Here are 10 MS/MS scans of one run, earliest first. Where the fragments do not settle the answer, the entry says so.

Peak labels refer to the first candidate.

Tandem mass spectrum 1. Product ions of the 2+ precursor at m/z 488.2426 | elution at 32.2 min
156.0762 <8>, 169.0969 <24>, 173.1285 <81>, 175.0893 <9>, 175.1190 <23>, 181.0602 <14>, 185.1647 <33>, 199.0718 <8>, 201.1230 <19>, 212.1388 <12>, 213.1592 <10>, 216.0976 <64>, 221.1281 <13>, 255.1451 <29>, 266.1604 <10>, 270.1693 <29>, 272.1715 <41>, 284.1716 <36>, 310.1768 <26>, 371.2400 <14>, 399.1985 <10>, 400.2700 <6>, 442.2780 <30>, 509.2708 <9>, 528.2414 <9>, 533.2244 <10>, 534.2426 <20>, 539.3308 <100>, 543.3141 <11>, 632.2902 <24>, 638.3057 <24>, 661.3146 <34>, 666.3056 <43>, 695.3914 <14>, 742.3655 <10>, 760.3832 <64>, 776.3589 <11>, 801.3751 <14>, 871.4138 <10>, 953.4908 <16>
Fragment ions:
y2 +YK	310.1768
y5 +TVE[Cation:Na]	661.3146
y6 +V	760.3832
b2 +SQ	216.0976
b6	666.3056
y7-NH3	871.4138
b2-NH3	199.0718
Proposed sequence: SQVTVEYK + a sodium ion in place of a proton (+21.982 Da) (site open), 40%; or anything else, 60%

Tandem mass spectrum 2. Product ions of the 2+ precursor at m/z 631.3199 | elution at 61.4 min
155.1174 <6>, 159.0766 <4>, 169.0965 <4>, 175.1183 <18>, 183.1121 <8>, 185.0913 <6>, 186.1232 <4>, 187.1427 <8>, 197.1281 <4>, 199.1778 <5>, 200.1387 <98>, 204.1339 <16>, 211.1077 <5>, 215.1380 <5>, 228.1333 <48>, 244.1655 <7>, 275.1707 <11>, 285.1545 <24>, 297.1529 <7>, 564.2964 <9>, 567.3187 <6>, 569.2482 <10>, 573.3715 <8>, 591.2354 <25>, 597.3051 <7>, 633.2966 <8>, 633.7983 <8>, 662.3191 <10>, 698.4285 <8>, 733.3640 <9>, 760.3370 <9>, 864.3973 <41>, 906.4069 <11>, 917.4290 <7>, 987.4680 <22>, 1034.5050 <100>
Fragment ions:
y2 +GK	204.1339
y3 +A	275.1707
y6 +HID[Cation:Na]	662.3191
y7 +A	733.3640
y8 +M	864.3973
y10 +GI	1034.5050
b2 +NI	228.1333
b3 +G	285.1545
b9	987.4680
y2-H2O	186.1232
b2-NH3	211.1077
a2	200.1387
Proposed sequence: NIGIMAHIDAGK, carrying a sodium ion in place of a proton (+21.982 Da) at an undetermined site, 90%

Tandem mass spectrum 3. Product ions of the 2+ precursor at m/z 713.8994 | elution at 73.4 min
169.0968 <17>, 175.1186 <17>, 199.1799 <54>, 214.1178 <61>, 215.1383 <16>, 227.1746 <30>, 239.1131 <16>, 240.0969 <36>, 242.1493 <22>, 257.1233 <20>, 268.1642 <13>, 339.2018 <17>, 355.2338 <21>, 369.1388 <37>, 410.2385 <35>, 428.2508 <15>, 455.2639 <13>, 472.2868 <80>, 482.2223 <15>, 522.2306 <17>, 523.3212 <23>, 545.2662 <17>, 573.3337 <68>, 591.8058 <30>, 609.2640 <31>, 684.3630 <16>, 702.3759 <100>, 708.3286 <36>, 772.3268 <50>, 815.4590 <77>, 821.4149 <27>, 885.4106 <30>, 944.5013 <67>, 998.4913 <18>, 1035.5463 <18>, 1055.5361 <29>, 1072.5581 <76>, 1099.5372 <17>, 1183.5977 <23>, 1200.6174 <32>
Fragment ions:
y1 +R	175.1186
y4 +P[Oxidation]IA	472.2868
y5 +T	573.3337
y6 +E	702.3759
y7 +L	815.4590
y8 +E	944.5013
y9 +Q	1072.5581
y10 +Q	1200.6174
b2 +LI	227.1746
b3 +Q	355.2338
y4-NH3	455.2639
y6-H2O	684.3630
y9-NH3	1055.5361
y10-NH3	1183.5977
y10-H2O^2+	591.8058
a2	199.1799
internal IQ	242.1493
internal QQ	257.1233
Proposed sequence: LIQQELETP[Oxidation]IAR, 70%; or anything else, 30%

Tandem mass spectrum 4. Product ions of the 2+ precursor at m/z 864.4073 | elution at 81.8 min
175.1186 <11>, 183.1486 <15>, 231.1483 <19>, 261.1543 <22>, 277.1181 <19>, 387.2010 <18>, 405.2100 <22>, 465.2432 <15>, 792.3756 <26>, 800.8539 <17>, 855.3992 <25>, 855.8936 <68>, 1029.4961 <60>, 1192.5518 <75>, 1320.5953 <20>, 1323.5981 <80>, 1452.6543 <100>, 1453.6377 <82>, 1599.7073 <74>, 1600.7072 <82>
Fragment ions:
y2 +NK	261.1543
y4 +GF	465.2432
y9	1029.4961
y10 +Y	1192.5518
y11 +M	1323.5981
y12 +E	1452.6543
y13 +F	1599.7073
b3 +KFE	405.2100
b11	1320.5953
b3-H2O	387.2010
parent-H2O^2+	855.3992
parent-NH3^2+	855.8936
internal FE	277.1181
y13 M+1	1600.7072
Proposed sequence: KFEMYNDTVLGFNK plus a sodium ion in place of a proton (+21.982 Da), site not determined, 90%

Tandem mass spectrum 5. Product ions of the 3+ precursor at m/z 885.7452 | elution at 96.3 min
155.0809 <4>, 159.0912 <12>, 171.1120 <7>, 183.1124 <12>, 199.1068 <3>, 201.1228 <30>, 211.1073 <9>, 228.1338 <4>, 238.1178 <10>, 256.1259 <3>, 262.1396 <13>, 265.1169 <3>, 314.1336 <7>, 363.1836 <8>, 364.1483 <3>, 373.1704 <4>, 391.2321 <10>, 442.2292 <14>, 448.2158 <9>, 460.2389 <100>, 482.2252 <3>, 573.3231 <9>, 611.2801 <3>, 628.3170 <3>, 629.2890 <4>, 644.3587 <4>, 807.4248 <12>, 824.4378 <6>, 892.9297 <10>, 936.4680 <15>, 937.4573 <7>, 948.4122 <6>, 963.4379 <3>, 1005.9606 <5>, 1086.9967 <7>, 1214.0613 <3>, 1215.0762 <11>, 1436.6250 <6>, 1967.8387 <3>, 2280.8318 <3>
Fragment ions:
y2 +DK	262.1396
y3 +T	363.1836
y4 +P	460.2389
y5 +I	573.3231
y6 +A	644.3587
y7 +Y	807.4248
y16^2+	948.4122
y21^2+	1214.0613
y4-H2O	442.2292
b2-H2O	211.1073
b6-H2O	629.2890
a2	201.1228
internal GP	155.0809
internal IG	171.1120
internal PT	199.1068
internal NI	228.1338
internal TY	265.1169
internal PTD	314.1336
Proposed sequence: DIGPTYIQAYTSC[Carbamidomethyl]NIEYAIPTDK with a sodium ion in place of a proton (+21.982 Da); the site is not settled, 40%; or anything else, 60%

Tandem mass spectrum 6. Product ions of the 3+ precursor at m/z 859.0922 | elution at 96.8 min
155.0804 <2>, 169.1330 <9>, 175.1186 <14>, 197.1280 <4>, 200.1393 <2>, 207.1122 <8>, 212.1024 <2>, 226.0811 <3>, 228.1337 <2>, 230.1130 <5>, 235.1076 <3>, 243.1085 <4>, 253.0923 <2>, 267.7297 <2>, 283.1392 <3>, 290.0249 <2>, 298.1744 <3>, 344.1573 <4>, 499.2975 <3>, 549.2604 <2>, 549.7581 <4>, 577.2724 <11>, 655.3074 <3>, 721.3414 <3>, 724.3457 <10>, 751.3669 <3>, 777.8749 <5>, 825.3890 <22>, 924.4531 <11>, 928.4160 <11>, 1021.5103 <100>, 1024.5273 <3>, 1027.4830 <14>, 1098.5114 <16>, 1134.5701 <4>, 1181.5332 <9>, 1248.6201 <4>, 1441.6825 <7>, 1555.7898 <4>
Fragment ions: none made
Proposed sequence: no reliable match

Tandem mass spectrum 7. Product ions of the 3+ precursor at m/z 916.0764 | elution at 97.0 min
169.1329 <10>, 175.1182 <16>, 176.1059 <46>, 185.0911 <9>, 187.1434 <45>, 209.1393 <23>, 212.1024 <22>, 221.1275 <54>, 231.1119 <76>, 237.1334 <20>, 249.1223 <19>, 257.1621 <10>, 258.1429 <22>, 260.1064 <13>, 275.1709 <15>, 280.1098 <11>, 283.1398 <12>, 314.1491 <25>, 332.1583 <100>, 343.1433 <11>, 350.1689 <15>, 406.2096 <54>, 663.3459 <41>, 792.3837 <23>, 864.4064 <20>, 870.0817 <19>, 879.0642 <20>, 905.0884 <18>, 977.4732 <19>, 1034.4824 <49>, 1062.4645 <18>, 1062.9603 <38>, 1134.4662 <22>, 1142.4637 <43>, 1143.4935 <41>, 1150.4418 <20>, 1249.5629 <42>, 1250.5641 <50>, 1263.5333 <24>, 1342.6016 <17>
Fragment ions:
y2 +QK	275.1709
y3 +M	406.2096
y6 +SGL	663.3459
y7 +E	792.3837
y9 +GQ	977.4732
y10 +G	1034.4824
y12 +NT	1249.5629
y19^2+	1062.4645
y20^2+ +C[Carbamidomethyl]	1142.4637
b2 +FT	249.1223
b3 +T	350.1689
b9	1150.4418
b10 +L	1263.5333
y2-NH3	258.1429
b2-H2O	231.1119
b3-H2O	332.1583
a2	221.1275
internal MQ	260.1064
y19^2+ M+1	1062.9603
y12 M+1	1250.5641
Proposed sequence: FTTIC[Carbamidomethyl]FDNELYANTGGQESGLMQK and a sodium ion in place of a proton (+21.982 Da), position not fixed by the fragments, 90%

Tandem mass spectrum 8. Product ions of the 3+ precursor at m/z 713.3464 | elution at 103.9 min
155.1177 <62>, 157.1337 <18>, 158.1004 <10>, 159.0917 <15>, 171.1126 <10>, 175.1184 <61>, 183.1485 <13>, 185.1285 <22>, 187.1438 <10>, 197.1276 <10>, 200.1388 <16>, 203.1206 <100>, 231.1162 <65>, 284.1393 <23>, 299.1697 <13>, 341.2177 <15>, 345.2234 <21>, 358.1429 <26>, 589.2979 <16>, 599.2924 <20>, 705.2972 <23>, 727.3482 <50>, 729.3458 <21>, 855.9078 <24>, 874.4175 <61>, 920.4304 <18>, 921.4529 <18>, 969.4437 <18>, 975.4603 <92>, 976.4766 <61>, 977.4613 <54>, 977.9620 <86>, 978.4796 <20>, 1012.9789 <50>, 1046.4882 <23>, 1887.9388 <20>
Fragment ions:
y1 +R	175.1184
y4 +NYF	599.2924
y5 +Q	727.3482
y6 +F	874.4175
y7 +T	975.4603
y15^2+	920.4304
y17^2+ +AN	1012.9789
b2 +IA	185.1285
b3 +N	299.1697
b9	977.4613
b10-H2O	1046.4882
a2	157.1337
Proposed sequence: IANENQTLASVTFQNYFR plus a sodium ion in place of a proton (+21.982 Da), site not determined, 90%

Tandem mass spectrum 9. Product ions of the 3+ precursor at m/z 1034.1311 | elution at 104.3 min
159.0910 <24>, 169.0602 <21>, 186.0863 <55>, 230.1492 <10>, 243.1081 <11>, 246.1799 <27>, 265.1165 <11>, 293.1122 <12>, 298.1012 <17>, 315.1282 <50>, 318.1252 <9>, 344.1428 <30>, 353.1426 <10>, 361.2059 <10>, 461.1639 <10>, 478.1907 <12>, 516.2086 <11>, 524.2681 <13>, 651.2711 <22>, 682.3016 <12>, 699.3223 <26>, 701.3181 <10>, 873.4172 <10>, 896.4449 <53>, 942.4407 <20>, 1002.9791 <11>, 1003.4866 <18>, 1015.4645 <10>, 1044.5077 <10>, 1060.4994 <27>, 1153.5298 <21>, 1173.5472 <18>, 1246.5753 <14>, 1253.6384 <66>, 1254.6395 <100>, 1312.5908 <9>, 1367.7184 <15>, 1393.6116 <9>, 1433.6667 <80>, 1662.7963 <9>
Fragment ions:
y2 +VK	246.1799
y3 +D	361.2059
y4 +Y	524.2681
y7 +PQF	896.4449
y10 +GGY	1173.5472
y12 +PY	1433.6667
y14 +TK	1662.7963
y17^2+ +NVE	1002.9791
y18^2+ +N[Deamidated]	1060.4994
y19^2+ +W	1153.5298
y20^2+ +W	1246.5753
b2 +GQ	186.0863
b3 +E	315.1282
b4 +Y	478.1907
b2-NH3	169.0602
b3-NH3	298.1012
b4-NH3	461.1639
internal TK	230.1492
internal EY-CO	265.1165
internal EY	293.1122
internal MW	318.1252
internal PQFYD	651.2711
imm. W	159.0910
y17^2+ M+1	1003.4866
Proposed sequence: GQEYMWWN[Deamidated]NVETKPYGGYPQFYDVK, 65%; or GQEYMWWNN[Deamidated]VETKPYGGYPQFYDVK, 35%

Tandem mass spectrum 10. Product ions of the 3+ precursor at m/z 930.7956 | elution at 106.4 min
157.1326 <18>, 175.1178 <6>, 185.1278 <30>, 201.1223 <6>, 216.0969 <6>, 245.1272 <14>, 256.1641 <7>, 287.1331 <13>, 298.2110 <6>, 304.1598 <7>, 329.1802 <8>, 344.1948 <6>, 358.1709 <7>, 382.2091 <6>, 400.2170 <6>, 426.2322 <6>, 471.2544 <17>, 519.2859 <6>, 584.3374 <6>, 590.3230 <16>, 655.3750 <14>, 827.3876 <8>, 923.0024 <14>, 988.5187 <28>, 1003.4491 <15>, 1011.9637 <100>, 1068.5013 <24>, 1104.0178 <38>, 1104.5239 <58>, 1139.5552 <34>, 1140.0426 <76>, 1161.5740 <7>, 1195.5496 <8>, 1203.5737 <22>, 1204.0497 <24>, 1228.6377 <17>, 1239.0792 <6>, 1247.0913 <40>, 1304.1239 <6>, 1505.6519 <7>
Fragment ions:
y1 +R	175.1178
y5	519.2859
y6 +A	590.3230
y10	988.5187
y19^2+	1011.9637
y20^2+ +I	1068.5013
y21^2+ +A	1104.0178
y23^2+ +QA	1203.5737
y24^2+ +S	1247.0913
b2 +LA	185.1278
b3 +I	298.2110
b6 +SQA	584.3374
b7 +A	655.3750
y19-NH3^2+	1003.4491
a2	157.1326
internal IS	201.1223
internal SQ	216.0969
internal PF	245.1272
internal AAI	256.1641
internal SQA	287.1331
internal ISQ	329.1802
internal PFV	344.1948
internal SQAA	358.1709
internal AISQ	400.2170
y21^2+ M+1	1104.5239
Proposed sequence: LAISQAAIPFVYGNYGDQNGVASGLSR, carrying a sodium ion in place of a proton (+21.982 Da) at an undetermined site, 40%; or anything else, 60%

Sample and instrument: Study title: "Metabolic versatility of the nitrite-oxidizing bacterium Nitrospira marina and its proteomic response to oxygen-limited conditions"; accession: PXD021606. Organism(s): Nitrospira marina Nb-295. Experimental condition: strain: Nb-295; material: cells. Proteins were proteolysed with trypsin. Data were collected on Q Exactive.